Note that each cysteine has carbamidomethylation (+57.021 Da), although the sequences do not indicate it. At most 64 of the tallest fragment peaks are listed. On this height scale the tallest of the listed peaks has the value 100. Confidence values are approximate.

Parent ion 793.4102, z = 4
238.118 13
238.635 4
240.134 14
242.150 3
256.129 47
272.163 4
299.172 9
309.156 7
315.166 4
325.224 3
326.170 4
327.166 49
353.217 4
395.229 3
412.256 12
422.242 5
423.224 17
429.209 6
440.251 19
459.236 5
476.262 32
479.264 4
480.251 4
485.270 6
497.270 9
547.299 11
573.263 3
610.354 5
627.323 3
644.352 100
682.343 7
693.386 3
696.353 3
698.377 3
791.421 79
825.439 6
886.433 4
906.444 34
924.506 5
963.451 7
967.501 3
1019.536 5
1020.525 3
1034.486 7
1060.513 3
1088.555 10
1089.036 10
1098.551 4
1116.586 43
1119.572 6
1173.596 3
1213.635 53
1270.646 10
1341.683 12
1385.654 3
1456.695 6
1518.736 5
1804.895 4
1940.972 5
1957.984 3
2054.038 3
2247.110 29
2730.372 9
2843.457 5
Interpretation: SPAALGLTNVAGGEKVNIDAGPPLDFPAPFGR plus a sodium ion in place of a proton (+21.982 Da), site not determined
Match probability: 90%
Competing matches: none in contention
Precursor neutral mass: 3169.612 Da
Ions assigned: {"b3-H2O": 238.12, "y4²⁺": 238.64, "int. PAA": 240.13, "int. ALG": 242.15, "b3": 256.13, "int. GLT": 272.16, "a4": 299.17, "b4-H2O": 309.16, "int. TNV": 315.17, "int. PLD": 326.17, "b4": 327.17, "int. PAAL": 353.22, "a5": 412.26, "b5-H2O": 422.24, "int. PPLD": 423.22, "b5": 440.25, "y4-NH3": 459.24, "y4": 476.26, "b6-H2O": 479.26, "b6": 497.27, "y5": 547.30, "b7": 610.35, "y6-NH3": 627.32, "y6": 644.35, "b8-H2O": 693.39, "y7": 791.42, "b9": 825.44, "y8": 906.44, "b10": 924.51, "y9": 1019.54, "y21²⁺": 1088.56, "y10": 1116.59, "y23²⁺": 1173.60, "y11": 1213.64, "y12": 1270.65, "y13": 1341.68, "y17": 1804.90, "b21-NH3": 1940.97, "b21": 1957.98, "y22": 2247.11}

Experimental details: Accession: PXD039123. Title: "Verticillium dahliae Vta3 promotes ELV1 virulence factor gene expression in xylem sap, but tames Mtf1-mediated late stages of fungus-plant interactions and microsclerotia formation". Species of origin: Verticillium dahliae JR2. Sample conditions: strain: JR2; material: mycelium; medium: potato dextrose medium; time: 5 days growth; extract: GFP-Trap pull-down eluate. Proteins were digested with trypsin. The measurements were made on Q Exactive HF. Fragment peaks have been charge-reduced to 1+ wherever their charge could be determined.